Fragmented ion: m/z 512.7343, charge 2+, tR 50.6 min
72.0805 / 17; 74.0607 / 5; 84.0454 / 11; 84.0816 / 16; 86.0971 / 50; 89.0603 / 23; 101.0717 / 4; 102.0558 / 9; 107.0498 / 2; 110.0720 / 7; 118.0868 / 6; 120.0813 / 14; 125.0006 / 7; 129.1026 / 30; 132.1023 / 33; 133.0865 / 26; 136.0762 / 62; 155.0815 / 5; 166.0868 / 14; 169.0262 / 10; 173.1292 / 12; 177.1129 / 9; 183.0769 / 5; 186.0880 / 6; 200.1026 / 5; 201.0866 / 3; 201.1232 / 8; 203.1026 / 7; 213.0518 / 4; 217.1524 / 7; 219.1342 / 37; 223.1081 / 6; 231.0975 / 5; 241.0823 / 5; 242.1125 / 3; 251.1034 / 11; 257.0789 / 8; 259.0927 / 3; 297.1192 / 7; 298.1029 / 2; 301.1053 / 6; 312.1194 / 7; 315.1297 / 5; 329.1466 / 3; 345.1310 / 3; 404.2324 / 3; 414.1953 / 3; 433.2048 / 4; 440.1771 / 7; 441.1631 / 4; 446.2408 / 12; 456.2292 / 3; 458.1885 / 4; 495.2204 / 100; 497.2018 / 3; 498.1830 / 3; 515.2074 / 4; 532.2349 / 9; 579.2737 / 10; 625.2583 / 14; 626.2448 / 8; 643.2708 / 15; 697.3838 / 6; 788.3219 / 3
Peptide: QAEEGQYSL (prob. 0.99)
Calculated monoisotopic mass: 1023.4509 Da | Mass error: +3.1 ppm | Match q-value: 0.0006 | Source protein: Protein GPR108 (GPR108, Q9NPR9) | Residues: 214-222 | Protein's organism: Homo sapiens | Residues the ladder does not order: Q1-A2
Labelled peaks: y1 132.1023, y2 219.1342, b2 200.1026, b3 329.1466, b4 458.1885, b5 515.2074, b6 643.2708, y2-H2O 201.1232, b2-NH3 183.0769, b3-NH3 312.1194, b4-H2O 440.1771, b4-NH3 441.1631, b5-H2O 497.2018, b5-NH3 498.1830, b6-H2O 625.2583, b6-NH3 626.2448, b7-H2O 788.3219, a1 101.0717, int EGQ-H2O 297.1192, int EGQ 315.1297, immonium E-H2O 84.0454, immonium L/I 86.0971, immonium E 102.0558, immonium Y 136.0762

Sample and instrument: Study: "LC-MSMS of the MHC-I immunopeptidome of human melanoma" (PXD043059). Source organism: Homo sapiens. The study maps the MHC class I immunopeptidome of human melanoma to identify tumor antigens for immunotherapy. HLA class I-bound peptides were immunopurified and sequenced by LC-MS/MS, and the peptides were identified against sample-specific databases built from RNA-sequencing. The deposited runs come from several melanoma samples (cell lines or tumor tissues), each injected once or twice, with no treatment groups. Was there a digestion step? No, the peptides were measured without protease treatment. Note that the instrument was orbitrap.